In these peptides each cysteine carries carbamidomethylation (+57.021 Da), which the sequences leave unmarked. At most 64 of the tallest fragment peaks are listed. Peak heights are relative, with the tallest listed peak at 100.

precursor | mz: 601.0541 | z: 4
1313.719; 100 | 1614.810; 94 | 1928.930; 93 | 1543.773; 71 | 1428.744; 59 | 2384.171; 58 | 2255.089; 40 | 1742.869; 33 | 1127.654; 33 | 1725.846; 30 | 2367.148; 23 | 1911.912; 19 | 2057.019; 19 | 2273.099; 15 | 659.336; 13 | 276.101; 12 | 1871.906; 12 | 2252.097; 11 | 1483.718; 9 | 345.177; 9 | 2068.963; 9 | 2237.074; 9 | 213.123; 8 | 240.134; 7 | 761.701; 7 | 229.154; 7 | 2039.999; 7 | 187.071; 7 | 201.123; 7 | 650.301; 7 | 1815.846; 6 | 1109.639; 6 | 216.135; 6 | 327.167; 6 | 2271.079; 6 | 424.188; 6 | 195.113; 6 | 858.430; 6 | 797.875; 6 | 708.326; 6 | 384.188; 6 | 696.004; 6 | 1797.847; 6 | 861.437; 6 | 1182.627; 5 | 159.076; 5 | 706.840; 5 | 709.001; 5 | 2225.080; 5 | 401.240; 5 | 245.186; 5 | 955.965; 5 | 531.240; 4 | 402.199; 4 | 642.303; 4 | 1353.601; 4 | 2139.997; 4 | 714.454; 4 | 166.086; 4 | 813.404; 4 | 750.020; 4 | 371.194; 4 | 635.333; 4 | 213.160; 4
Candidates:
#1 KESKGEQADDGEQRERIEALL (confidence 99%)
Modified residues: none
Molecular formula: C98H165N31O39
Monoisotopic mass: 2400.1881 Da
Precursor mass error: -0.3 ppm
Measured neutral mass: 2400.187 Da
Residues whose order the peaks leave open: E2-S3, G11-E12, Q13-E15, R16-E18
Peak assignments:
159.076	internal GE-CO
187.071	internal GE
216.135	internal SK
240.134	b2-H2O
245.186	y2
327.167	b3-H2O
345.177	b3
402.199	internal ESKG
642.303	b6-NH3
659.336	b6
696.004	b18+++
714.454	y6
858.430	b8
955.965	y17-H2O++
1109.639	y9-H2O
1127.654	y9
1313.719	y11
1428.744	y12
1543.773	y13
1614.810	y14
1725.846	y15-NH3
1742.869	y15
1871.906	y16
1911.912	y17-NH3
1928.930	y17
2039.999	y18-NH3
2057.019	y18
2068.963	b18-NH3
2139.997	b19-NH3
2252.097	b20-H2O
2255.089	y20-H2O
2273.099	y20

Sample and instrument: The specimen is from Caenorhabditis elegans. Sample details: strain: syp-4::ha(ie29); gfp::cosa-1(meIs8); genotype: HA-tagged SYP-4, GFP-tagged COSA-1; material: meiotic nuclei from germline; time: young adult (48 hours after L1); medium: peptone-enriched nematode growth medium with E. coli OP50; treatment: bait: anti-HA antibody (SYP-4::HA); extract: anti-HA immunoprecipitation, in-gel digestion. The enzyme used for digestion was chymotrypsin.